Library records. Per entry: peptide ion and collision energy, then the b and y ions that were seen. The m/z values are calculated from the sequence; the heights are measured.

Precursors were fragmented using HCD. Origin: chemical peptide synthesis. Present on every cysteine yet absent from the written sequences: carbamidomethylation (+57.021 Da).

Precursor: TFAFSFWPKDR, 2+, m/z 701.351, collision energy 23
320.160 50 b3
515.294 100 y4
577.293 100 y9++
935.473 100 y7

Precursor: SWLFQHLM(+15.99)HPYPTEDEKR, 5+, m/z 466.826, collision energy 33
152.111 2 y2++
175.119 33 y1
216.632 25 y3++
274.119 53 b2
274.145 10 y4++
303.214 30 y2
338.667 1 y5++
378.852 25 y9+++
387.203 4 b3
389.190 4 y6++
424.539 2 y10+++
432.257 20 y3
437.717 100 y7++
473.550 2 y11+++
511.245 4 y12+++
519.249 14 y8++
530.258 2 b8++
547.283 31 y4
556.931 11 y13+++
567.775 17 y9++
598.787 1 b9++
599.618 2 y14+++
636.304 5 y10++
648.640 7 y15+++
676.326 23 y5
709.822 2 y11++
766.364 4 y12++
777.374 28 y6
834.894 4 y13++
874.427 77 y7
1037.490 5 y8
1059.508 2 b8
1134.543 7 y9

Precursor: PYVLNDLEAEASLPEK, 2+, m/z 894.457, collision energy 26
147.113 11 y1
261.123 87 b2
276.155 4 y2
360.192 79 b3
373.208 100 y3
473.276 26 b4
486.292 13 y4
573.324 9 y5
587.319 9 b5
644.361 15 y6
702.346 15 b6
773.404 6 y7
844.441 21 y8
845.930 4 y15++
944.472 6 b8
973.484 21 y9
1086.568 19 y10
1201.595 17 y11
1215.589 6 b11
1302.621 6 b12
1315.638 32 y12
1415.705 4 b13
1428.722 40 y13
1527.790 19 y14

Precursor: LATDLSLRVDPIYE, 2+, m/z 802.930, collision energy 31
148.060 11 y1
185.128 23 b2
286.176 5 b3
311.124 100 y2
401.203 8 b4
521.261 12 y4
542.803 7 b10++
591.330 8 b11++
870.504 9 b8
891.457 8 y7
969.573 6 b9
1004.541 8 y8
1084.600 64 b10
1091.573 20 y9
1181.652 14 b11
1204.657 7 y10
1294.737 59 b12
1319.684 6 y11
1420.732 10 y12

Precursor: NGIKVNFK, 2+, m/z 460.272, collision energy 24
147.113 30 y1
172.072 36 b2
285.156 40 b3
294.181 14 y2
318.197 8 y5++
374.739 8 y6++
403.250 74 y7++
408.224 9 y3
507.293 42 y4
512.319 6 b5
626.362 15 b6
635.388 100 y5
748.472 18 y6
773.430 22 b7
805.493 16 y7

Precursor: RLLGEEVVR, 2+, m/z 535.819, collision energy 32
175.119 100 y1
270.192 5 b2
274.187 9 y2
349.695 3 b6++
373.256 35 y3
383.277 4 b3
399.229 3 b7++
502.298 29 y4
569.341 30 b5
688.362 30 y6
698.383 88 b6
797.452 74 b7
801.446 45 y7
896.520 63 b8
914.531 60 y8

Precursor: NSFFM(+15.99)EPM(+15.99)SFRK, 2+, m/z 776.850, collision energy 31
147.113 10 y1
202.082 38 b2
303.214 15 y2
349.151 79 b3
391.205 5 y6++
450.282 5 y3
496.219 12 b4
529.244 6 y8++
537.314 20 y4
602.778 26 y9++
676.312 31 y10++
719.828 25 y11++
772.297 8 b6
781.403 100 y6
910.445 44 y7
1057.480 43 y8
1204.549 38 y9
1351.617 8 y10

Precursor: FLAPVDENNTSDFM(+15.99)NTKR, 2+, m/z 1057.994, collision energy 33
175.119 23 y1
261.160 62 b2
303.214 7 y2
332.197 17 b3
404.262 7 y3
429.250 2 b4
518.305 12 y4
528.318 2 b5
615.283 2 y10++
643.345 2 b6
665.340 7 y5
672.304 2 y11++
736.825 10 y12++
794.339 17 y13++
812.408 28 y6
843.873 5 y14++
892.399 100 y15++
927.435 10 y7
927.918 40 y16++
984.460 2 y17++
1014.467 23 y8
1115.515 19 y9
1229.558 13 y10
1343.601 15 y11
1472.643 9 y12
1587.670 6 y13
1783.792 2 y15

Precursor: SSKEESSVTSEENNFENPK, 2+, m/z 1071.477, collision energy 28
244.166 83 y2
303.166 9 b3
358.208 35 y3
432.209 30 b4
487.251 11 y4
561.251 51 b5
648.284 22 b6
735.316 23 b7
748.362 11 y6
834.384 52 b8
862.405 32 y7
935.432 29 b9
984.445 23 y17++
991.448 32 y8
1120.491 29 y9
1151.506 7 b11
1207.523 50 y10
1280.549 8 b12
1308.570 100 y11
1407.639 8 y12
1494.671 10 y13